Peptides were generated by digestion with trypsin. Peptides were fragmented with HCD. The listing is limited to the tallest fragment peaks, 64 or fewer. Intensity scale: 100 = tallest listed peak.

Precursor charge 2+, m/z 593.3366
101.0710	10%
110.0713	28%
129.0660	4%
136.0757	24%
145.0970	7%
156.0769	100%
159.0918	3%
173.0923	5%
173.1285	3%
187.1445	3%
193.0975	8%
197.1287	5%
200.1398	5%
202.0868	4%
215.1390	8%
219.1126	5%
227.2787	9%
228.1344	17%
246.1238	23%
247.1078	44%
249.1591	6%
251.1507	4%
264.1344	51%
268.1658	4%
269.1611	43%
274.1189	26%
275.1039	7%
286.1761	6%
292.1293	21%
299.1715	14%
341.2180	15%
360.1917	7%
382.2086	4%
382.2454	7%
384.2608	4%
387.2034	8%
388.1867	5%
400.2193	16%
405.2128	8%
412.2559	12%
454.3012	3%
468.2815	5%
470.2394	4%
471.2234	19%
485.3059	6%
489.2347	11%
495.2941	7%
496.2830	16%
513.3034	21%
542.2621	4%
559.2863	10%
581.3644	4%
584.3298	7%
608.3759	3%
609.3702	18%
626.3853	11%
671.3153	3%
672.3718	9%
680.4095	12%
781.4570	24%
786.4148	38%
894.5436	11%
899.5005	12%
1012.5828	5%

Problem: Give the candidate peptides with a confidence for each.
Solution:
1. QYITALNIIH (confidence 99%)

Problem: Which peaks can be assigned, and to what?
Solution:
a1: 101.0710
H immonium: 110.0713
Y immonium: 136.0757
internal TA-28: 145.0970
y1: 156.0769
internal TA: 173.0923
internal IT-28: 187.1445
internal IT-18: 197.1287
internal LN-28: 200.1398
internal IT: 215.1390
internal LN: 228.1344
y2-18: 251.1507
a2: 264.1344
internal ITA-18: 268.1658
y2: 269.1611
b2-18: 274.1189
b2-17: 275.1039
internal ITA: 286.1761
b2: 292.1293
internal ALN: 299.1715
internal LNI: 341.2180
y3: 382.2454
b3-18: 387.2034
b3-17: 388.1867
internal TALN: 400.2193
b3: 405.2128
internal ALNI: 412.2559
internal LNII: 454.3012
b4-17: 489.2347
y4: 496.2830
b5-18: 559.2863
precursor-18^2+: 584.3298
y5: 609.3702
b6-18: 672.3718
y6: 680.4095
y7: 781.4570
b7-18: 786.4148
y8: 894.5436
b8-18: 899.5005
b9-18: 1012.5828

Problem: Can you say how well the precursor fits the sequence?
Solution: That is an error of +2.8 ppm, since the calculated m/z is 593.3350.

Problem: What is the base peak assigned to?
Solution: Identity of m/z 156.0769: y1 - the last residue (H), charge 1+.